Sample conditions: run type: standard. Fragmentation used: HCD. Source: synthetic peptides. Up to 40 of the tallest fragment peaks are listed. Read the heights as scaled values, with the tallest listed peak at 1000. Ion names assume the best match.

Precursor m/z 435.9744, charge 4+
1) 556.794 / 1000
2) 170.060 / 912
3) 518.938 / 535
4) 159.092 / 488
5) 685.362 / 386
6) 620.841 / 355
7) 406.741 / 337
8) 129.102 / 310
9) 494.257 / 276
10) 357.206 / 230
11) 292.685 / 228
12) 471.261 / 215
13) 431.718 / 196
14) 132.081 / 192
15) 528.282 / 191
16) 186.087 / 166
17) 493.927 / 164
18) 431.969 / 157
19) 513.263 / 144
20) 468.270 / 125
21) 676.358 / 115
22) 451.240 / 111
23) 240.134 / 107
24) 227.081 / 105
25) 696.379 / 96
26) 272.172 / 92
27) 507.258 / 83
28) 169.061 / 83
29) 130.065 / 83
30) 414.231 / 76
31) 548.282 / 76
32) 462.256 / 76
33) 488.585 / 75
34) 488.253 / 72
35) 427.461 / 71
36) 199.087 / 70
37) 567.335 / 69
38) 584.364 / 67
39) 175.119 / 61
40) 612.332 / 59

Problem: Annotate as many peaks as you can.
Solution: y1 +R = 175.12, y2 +P = 272.17, y5 +VGR = 584.36, y5^2 = 292.69, y6^2 +E = 357.21, y7^2 +V = 406.74, y8^2 +E = 471.26, y9^2 +N = 528.28, y10^2 +G = 556.79, y11^2 +K = 620.84, y11^3 = 414.23, y12^2 +E = 685.36, y14^3 +GQ = 518.94, y4-NH3 = 468.27, y5-NH3 = 567.34, y6-NH3 = 696.38, y8-H2O^2 = 462.26, y10-NH3^2 = 548.28, y11-NH3^2 = 612.33, y12-H2O^2 = 676.36, precursor-NH3^4 = 431.72, int(GQ) = 186.09, imm W = 159.09, precursor-NH3^4+i = 431.97

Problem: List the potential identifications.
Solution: WGQEKGNEVEVGRPR (confidence 99%)

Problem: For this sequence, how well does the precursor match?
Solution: Using the theoretical m/z of 435.9749, one obtains an error of -1.1 ppm.